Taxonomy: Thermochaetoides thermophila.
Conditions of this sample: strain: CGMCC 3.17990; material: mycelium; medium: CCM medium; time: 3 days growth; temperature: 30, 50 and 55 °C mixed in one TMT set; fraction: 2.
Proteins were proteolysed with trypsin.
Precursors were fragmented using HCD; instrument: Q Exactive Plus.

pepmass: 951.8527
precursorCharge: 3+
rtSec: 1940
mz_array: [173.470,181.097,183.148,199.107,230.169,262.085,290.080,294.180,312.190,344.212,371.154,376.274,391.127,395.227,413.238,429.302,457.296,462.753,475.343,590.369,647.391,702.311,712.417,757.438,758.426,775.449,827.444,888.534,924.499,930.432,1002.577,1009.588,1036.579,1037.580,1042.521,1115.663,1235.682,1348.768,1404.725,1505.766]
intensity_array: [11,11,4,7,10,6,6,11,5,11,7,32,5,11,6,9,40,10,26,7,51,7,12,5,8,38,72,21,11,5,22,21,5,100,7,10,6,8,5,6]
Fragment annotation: 376.274 y1, 475.343 y2, 590.369 y3, 647.391 y4, 775.449 y5, 888.534 y6, 1002.577 y7, 1115.663 y8, 1404.725 y10, 344.212 b1, 457.296 b2, 712.417 b5, 827.444 b6, 924.499 b7, 1037.580 b8, 1235.682 b10, 1348.768 b11, 757.438 y5-H2O, 758.426 y5-NH3, 429.302 a2, 1009.588 a8, 181.097 internal PT-H2O, 199.107 internal PT, 262.085 internal TC[Carbamidomethyl], 290.080 internal C[Carbamidomethyl]E, 294.180 internal IPT-H2O, 312.190 internal IPT, 371.154 internal PSAD, 391.127 internal TC[Carbamidomethyl]E, 413.238 internal PTLT, 702.311 internal PTLTC[Carbamidomethyl]E, 230.169 tag ion
Best match: [TMT6plex]-NIPSADPIPTLTC[Carbamidomethyl]ELNLQGDVK[TMT6plex] - 0.99
Formula: C119[13C]8H211N29[15N]2O40S; Precursor error: +0.1 ppm; Explained intensity: 91%; From protein: glutamate--tRNA ligase (CTHT_0024950, G0S5P0); Neutral mass: 2852.536 Da; Order not fixed by the main ion series: P3-A5, P9-T10, C13-E14